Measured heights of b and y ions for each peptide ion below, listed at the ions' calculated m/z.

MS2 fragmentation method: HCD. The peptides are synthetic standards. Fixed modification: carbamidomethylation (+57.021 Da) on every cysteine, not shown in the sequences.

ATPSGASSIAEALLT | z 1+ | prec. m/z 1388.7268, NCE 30
m/z: 414.198 | intensity: 19 | label: b5
m/z: 485.235 | intensity: 37 | label: b6
m/z: 659.299 | intensity: 38 | label: b8
m/z: 772.384 | intensity: 67 | label: b9
m/z: 843.421 | intensity: 55 | label: b10
m/z: 972.463 | intensity: 68 | label: b11
m/z: 1043.500 | intensity: 100 | label: b12
m/z: 1156.584 | intensity: 60 | label: b13
m/z: 1216.642 | intensity: 18 | label: y13
m/z: 1269.668 | intensity: 18 | label: b14

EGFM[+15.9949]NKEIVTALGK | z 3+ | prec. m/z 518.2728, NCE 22
m/z: 204.134 | intensity: 9 | label: y2
m/z: 245.155 | intensity: 9 | label: y5 2+
m/z: 294.689 | intensity: 16 | label: y6 2+
m/z: 317.218 | intensity: 7 | label: y3
m/z: 334.140 | intensity: 3 | label: b3
m/z: 351.231 | intensity: 10 | label: y7 2+
m/z: 388.255 | intensity: 16 | label: y4
m/z: 426.681 | intensity: 10 | label: b7 2+
m/z: 481.175 | intensity: 3 | label: b4
m/z: 483.223 | intensity: 13 | label: b8 2+
m/z: 489.303 | intensity: 73 | label: y5
m/z: 532.758 | intensity: 8 | label: b9 2+
m/z: 536.822 | intensity: 10 | label: y10 2+
m/z: 588.372 | intensity: 100 | label: y6
m/z: 610.339 | intensity: 3 | label: y11 2+
m/z: 701.456 | intensity: 28 | label: y7
m/z: 830.498 | intensity: 4 | label: y8
m/z: 852.356 | intensity: 10 | label: b7
m/z: 965.440 | intensity: 4 | label: b8

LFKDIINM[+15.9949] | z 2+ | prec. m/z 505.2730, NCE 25
m/z: 166.053 | intensity: 100 | label: y1
m/z: 261.160 | intensity: 26 | label: b2
m/z: 280.096 | intensity: 98 | label: y2
m/z: 389.255 | intensity: 4 | label: b3
m/z: 393.180 | intensity: 20 | label: y3
m/z: 422.750 | intensity: 2 | label: b7 2+
m/z: 448.731 | intensity: 4 | label: y7 2+
m/z: 504.282 | intensity: 20 | label: b4
m/z: 506.264 | intensity: 3 | label: y4
m/z: 617.366 | intensity: 51 | label: b5
m/z: 730.450 | intensity: 64 | label: b6
m/z: 749.386 | intensity: 88 | label: y6
m/z: 844.493 | intensity: 34 | label: b7
m/z: 896.455 | intensity: 42 | label: y7

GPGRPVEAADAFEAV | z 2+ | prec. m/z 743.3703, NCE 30
m/z: 118.086 | intensity: 20 | label: y1
m/z: 155.081 | intensity: 3 | label: b2
m/z: 189.123 | intensity: 29 | label: y2
m/z: 318.166 | intensity: 7 | label: y3
m/z: 368.204 | intensity: 12 | label: b4
m/z: 382.706 | intensity: 4 | label: b8 2+
m/z: 418.225 | intensity: 7 | label: b9 2+
m/z: 465.234 | intensity: 4 | label: y4
m/z: 475.738 | intensity: 55 | label: b10 2+
m/z: 511.257 | intensity: 100 | label: b11 2+
m/z: 564.325 | intensity: 9 | label: b6
m/z: 584.791 | intensity: 42 | label: b12 2+
m/z: 649.312 | intensity: 46 | label: b13 2+
m/z: 684.831 | intensity: 17 | label: b14 2+
m/z: 693.368 | intensity: 24 | label: b7
m/z: 764.405 | intensity: 18 | label: b8
m/z: 835.442 | intensity: 21 | label: b9
m/z: 950.469 | intensity: 43 | label: b10
m/z: 1021.506 | intensity: 83 | label: b11
m/z: 1168.575 | intensity: 38 | label: b12
m/z: 1297.617 | intensity: 25 | label: b13
m/z: 1368.654 | intensity: 4 | label: b14